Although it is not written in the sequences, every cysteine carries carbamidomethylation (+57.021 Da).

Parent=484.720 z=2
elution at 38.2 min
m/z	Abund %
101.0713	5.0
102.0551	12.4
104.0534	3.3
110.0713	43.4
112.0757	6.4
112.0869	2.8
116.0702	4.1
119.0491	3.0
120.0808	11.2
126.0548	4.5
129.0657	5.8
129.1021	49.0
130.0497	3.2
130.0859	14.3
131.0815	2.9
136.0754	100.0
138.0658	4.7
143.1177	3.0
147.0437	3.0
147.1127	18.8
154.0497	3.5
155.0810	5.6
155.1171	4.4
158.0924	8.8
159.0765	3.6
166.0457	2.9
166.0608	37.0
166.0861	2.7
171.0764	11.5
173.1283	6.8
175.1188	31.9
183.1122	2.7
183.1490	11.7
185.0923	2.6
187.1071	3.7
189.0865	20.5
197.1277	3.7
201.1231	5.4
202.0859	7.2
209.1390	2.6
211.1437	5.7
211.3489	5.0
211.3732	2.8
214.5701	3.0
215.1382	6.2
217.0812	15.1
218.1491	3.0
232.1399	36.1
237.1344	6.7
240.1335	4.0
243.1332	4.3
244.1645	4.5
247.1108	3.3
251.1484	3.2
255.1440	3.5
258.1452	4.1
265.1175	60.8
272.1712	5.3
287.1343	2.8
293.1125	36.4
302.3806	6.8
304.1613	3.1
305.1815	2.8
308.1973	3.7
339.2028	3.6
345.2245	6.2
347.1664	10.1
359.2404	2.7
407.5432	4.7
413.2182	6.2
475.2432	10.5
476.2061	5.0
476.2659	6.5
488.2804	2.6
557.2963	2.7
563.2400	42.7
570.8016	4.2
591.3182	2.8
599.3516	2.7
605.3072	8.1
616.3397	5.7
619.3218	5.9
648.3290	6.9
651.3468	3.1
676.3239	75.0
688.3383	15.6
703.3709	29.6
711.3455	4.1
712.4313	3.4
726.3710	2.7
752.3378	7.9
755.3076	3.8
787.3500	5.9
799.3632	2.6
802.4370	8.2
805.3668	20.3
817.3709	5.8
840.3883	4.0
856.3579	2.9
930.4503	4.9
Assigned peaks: 175.1188 [y1]; 232.1399 [y2]; 347.1664 [y3]; 476.2061 [y4]; 563.2400 [y5]; 676.3239 [y6]; 805.3668 [y7]; 293.1125 [b2]; 158.0924 [y1-NH3]; 787.3500 [y7-H2O]; 265.1175 [a2]; 173.1283 [int. LS-CO]; 183.1122 [int. LS-H2O]; 189.0865 [int. SE-CO]; 201.1231 [int. LS]; 215.1382 [int. EL-CO]; 217.0812 [int. SE]; 243.1332 [int. EL]; 102.0551 [imm(E)]; 112.0869 [imm(R-NH3)]; 136.0754 [imm(Y)]
Peptide: YELSEDGR [0.99]
Formula: C40H61N11O17 | Theoretical neutral mass: 967.4247 Da | Neutral mass: 967.425 Da | Residues the ladder does not order: none

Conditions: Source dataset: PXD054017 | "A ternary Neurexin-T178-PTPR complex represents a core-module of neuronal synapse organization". Species listed for the study: Mus musculus and Rattus norvegicus. Recorded for this sample: material: brain membrane fraction; treatment: none (input membranes); method: Q Exactive HF-X, HCD top25. Protein digestion was performed with trypsin. Fragment ions were generated by HCD.